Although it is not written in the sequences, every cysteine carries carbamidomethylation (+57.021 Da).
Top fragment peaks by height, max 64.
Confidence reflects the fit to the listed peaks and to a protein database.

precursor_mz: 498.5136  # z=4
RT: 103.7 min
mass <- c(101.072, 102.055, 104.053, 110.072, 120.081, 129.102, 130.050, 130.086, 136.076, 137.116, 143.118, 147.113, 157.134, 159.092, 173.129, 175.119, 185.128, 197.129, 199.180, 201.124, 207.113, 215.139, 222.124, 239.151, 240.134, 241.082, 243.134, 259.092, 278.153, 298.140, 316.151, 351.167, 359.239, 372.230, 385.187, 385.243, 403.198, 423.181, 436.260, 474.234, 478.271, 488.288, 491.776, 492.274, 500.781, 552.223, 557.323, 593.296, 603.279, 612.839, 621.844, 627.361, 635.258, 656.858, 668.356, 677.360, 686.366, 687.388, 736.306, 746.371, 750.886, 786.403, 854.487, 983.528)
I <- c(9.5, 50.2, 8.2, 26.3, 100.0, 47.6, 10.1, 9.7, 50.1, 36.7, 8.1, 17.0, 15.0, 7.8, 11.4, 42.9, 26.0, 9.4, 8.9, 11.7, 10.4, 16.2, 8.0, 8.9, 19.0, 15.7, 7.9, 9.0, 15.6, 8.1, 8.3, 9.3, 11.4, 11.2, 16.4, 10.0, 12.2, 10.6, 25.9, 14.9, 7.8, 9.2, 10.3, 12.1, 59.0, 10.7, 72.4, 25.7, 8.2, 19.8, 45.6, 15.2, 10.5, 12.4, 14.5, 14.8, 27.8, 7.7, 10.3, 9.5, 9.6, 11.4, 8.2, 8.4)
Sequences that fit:
1. QKYAEEELEQVREALR | 0.99
Monoisotopic mass: 1990.0120 Da | Bonds covered: 11 of 15 | From protein: Stromal interaction molecule 1 (STIM1, Q13586) | Protein positions: 314-329 | Taxon: Homo sapiens | Precursor neutral mass: 1990.025 Da
Assigned peaks:
120.081	b2-18^2
557.323	y9^2
500.781	y8^2
102.055	imm. E
136.076	imm. Y
621.844	y10^2
175.119	y1
686.366	y11^2
185.128	internal-AL
436.260	y7^2
612.839	y10-18^2
240.134	b2-17
215.139	internal-EL-28
241.082	internal-EE-18
627.361	y5-17
157.134	internal-AL-28
474.234	b4-17
677.360	y11-18^2
403.198	b3-17
492.274	y8-18^2 M+1
786.403	y13^2
359.239	y3
372.230	y6^2
491.776	y8-18^2
750.886	y12^2
101.072	a1
488.288	y4
259.092	internal-EE
239.151	b2-18
983.528	y8-17
603.279	b5-17
854.487	y7-17
243.134	internal-EL

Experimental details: The sample analysed here came from Homo sapiens. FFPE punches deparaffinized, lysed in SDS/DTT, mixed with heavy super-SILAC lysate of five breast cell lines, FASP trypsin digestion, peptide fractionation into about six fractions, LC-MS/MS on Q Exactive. Experimental condition: material: breast tumour tissue (FFPE) spiked with super-SILAC mix. The digestion used trypsin. Fragmentation by HCD.